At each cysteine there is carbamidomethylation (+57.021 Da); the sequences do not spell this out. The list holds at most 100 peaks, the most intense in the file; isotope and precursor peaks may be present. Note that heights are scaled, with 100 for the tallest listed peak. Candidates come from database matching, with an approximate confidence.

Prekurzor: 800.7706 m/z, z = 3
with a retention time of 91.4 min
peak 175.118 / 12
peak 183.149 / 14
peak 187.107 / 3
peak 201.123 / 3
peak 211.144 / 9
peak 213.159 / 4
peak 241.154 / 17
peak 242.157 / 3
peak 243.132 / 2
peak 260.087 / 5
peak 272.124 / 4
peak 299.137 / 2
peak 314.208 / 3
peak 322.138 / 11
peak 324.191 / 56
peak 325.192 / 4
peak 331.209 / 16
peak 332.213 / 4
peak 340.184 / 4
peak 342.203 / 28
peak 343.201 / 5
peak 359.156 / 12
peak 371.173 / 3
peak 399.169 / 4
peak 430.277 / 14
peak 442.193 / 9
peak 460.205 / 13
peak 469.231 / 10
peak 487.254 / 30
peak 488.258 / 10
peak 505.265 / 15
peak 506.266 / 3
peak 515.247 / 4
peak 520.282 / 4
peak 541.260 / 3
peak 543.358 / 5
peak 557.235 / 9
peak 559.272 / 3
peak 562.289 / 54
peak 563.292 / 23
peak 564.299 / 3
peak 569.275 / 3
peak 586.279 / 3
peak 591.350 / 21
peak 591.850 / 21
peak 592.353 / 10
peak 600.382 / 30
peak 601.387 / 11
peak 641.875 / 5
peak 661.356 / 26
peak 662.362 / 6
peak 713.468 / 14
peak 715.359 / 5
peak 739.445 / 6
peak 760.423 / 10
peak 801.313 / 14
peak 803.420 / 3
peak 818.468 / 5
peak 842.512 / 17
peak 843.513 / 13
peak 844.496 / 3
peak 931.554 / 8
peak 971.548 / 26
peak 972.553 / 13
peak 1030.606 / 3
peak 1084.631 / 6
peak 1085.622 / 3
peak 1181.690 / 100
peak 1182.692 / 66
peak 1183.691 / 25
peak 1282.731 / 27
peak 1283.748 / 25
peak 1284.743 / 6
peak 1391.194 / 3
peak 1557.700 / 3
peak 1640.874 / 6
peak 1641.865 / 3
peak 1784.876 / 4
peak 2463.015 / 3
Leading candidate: (+27.99)-LVTYGVVSGDVTPIEEIGLVGVR (confidence 0.90)
Modified residues: formylation on the N-terminus | Formula: C108H178N26O35 | Calculated monoisotopic mass: 2399.2948 Da | Error: -2.0 ppm | Share of listed intensity explained: 84% | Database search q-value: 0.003 | Protein: Allophycocyanin alpha chain (apcA, Q01951) | Protein positions: 91-113 | Observed mass: 2399.290 Da
Peak labels:
y1	175.12
y3	331.21
y4	430.28
y5	543.36
y6	600.38
y7	713.47
y8	842.51
y9	971.55
y10	1084.63
y11	1181.69
y11(2+)	591.35
y12	1282.73
y12(2+)	641.88
y16	1640.87
b2	241.15
b3	342.20
b4	505.27
b5	562.29
b6	661.36
b7	760.42
b3-H2O	324.19
b4-H2O	487.25
a2	213.16
a3	314.21
internal-PI-CO	183.15
internal-VS	187.11
internal-VT	201.12
internal-PI	211.14
internal-IE	243.13
internal-SGD	260.09
internal-GDV	272.12
internal-TYG	322.14
internal-PIE	340.18
internal-VSGD	359.16
internal-PIEE	469.23
b2 M+1	242.16
b3-H2O M+1	325.19
y3 M+1	332.21
b4-H2O M+1	488.26
b4 M+1	506.27
b5 M+1	563.29
b5 M+2	564.30
y11(2+) M+1	591.85
y11(2+) M+2	592.35
y6 M+1	601.39
b6 M+1	662.36
y8 M+1	843.51
y9 M+1	972.55
y11 M+1	1182.69
y11 M+2	1183.69
y16 M+1	1641.87

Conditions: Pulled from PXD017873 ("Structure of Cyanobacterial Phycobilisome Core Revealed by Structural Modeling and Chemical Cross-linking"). The sample analysed here came from Synechocystis sp. PCC 6803 substr. GT-S. Recorded for this sample: treatment: BS3 chemical cross-linking. Digestion of the proteins employed trypsin. Spectra from Q Exactive HF.